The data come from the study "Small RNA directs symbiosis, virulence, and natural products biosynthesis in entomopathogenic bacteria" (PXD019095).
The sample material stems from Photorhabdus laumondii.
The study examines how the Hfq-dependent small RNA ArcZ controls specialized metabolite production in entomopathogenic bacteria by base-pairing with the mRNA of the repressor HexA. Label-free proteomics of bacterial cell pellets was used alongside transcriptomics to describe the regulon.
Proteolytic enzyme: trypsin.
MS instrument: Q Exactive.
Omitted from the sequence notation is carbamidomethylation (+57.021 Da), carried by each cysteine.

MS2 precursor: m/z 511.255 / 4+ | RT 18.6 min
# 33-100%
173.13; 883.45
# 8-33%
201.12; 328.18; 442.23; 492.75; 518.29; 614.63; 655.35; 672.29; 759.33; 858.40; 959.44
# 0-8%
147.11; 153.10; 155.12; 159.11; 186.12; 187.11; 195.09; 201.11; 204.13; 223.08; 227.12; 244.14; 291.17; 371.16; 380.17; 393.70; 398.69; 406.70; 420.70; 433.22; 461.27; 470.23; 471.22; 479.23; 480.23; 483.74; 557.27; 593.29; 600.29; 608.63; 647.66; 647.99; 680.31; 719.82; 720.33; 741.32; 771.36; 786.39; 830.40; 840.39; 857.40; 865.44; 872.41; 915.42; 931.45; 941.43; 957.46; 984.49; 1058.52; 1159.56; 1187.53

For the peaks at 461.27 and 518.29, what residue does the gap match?
Observed 57.02, residue mass 57.02, matched to glycine (G).

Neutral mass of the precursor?
That works out to 2040.991 Da: (m/z − 1.00728) × 4.

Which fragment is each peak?
- 147.11: y1
- 173.13: a2
- 186.12: y2-H2O
- 187.11: y2-NH3
- 195.09: internal-HG
- 201.12: b2
- 204.13: y2
- 244.14: internal-SR
- 291.17: y3
- 328.18: y7^2
- 393.70: y8^2
- 433.22: y9-H2O^2
- 442.23: y9^2
- 461.27: y5
- 470.23: internal-SRPE
- 471.22: b9-H2O^2
- 480.23: b9^2
- 483.74: y10-H2O^2
- 492.75: y10^2
- 518.29: y6
- 593.29: internal-PMHGGI
- 614.63: y18^3
- 647.66: y19^3
- 647.99: y19^3 iso1
- 655.35: y7
- 786.39: y8
- 865.44: y9-H2O
- 872.41: b8
- 883.45: y9
- 931.45: a9
- 941.43: b9-H2O
- 959.44: b9
- 984.49: y10
- 1058.52: b10
- 1159.56: b11

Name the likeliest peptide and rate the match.
TVSRPESDSVTPMHGGISGK (99%)